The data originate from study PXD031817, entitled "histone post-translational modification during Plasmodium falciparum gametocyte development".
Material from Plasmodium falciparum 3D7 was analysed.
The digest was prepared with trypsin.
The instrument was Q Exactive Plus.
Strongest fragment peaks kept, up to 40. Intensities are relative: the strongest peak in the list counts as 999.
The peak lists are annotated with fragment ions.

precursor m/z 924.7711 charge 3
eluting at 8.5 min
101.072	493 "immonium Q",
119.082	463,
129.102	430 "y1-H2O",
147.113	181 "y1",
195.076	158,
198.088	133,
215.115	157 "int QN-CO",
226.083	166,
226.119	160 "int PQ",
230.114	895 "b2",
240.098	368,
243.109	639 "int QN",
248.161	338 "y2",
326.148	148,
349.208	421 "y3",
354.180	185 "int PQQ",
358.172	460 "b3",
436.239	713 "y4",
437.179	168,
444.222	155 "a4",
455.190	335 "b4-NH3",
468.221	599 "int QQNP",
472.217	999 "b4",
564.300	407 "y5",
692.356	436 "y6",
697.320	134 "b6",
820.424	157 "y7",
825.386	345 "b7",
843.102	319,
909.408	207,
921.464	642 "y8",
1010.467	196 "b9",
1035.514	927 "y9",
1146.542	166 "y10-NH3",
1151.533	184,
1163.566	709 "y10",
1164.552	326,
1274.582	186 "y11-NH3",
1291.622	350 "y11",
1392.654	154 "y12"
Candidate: TQQNPQQNAQQNTQQNTQQQSTTK [0.99]
Modified residues: none | Chemical formula: C108H178N40O46 | Calculated monoisotopic mass: 2771.2819 Da | Share of listed intensity explained: 82% | From protein: Skeleton-binding protein 1 (PF3D7_0501300, Q8I487) | Location: 304-327 | Order not shown by the fragments: T1-Q2, P5-Q6, N8-A9, Q10-N12